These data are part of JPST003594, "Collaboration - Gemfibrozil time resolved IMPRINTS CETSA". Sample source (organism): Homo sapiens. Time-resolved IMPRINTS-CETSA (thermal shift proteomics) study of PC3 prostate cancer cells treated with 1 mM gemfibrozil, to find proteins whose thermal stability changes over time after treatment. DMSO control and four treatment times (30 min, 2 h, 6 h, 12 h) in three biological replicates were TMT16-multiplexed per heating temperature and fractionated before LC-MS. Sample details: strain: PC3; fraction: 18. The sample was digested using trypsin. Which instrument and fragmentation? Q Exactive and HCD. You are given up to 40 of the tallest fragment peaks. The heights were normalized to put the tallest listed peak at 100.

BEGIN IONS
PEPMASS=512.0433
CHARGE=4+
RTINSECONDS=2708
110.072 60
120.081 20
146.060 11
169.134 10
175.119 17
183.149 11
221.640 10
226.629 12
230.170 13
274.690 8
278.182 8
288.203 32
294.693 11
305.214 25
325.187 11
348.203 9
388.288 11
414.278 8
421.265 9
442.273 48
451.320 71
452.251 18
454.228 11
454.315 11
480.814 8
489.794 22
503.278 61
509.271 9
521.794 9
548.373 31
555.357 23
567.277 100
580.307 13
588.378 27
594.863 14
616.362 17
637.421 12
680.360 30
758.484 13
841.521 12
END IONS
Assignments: 451.320 y1, 588.378 y2, 294.693 y2²⁺, 758.484 y4, 521.794 y6²⁺, 452.251 b1, 567.277 b2, 680.360 b3, 841.521 y5-CH4SO, 489.794 y6-CH4SO²⁺, 503.278 b2-CH4SO, 616.362 b3-CH4SO, 348.203 int PLH, 110.072 imm. H, 305.214 cleaved tag
Possible peptides:
1. [TMTpro]-M[Oxidation]DLLPLHM[Oxidation]GLHK[TMTpro] (firm, 99%)
Monoisotopic mass: 2044.1459 Da | Error: -0.9 ppm | Matched intensity: 57% | Bond coverage: 7 of 11 | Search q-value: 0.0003 | Protein: Protein-glutamine gamma-glutamyltransferase 2 (TGM2, P21980) | Protein positions: 652-663 | Organism: Homo sapiens | Precursor neutral mass: 2044.144 Da | Order not shown by the fragments: L4-L6, H7-M8, G9-L10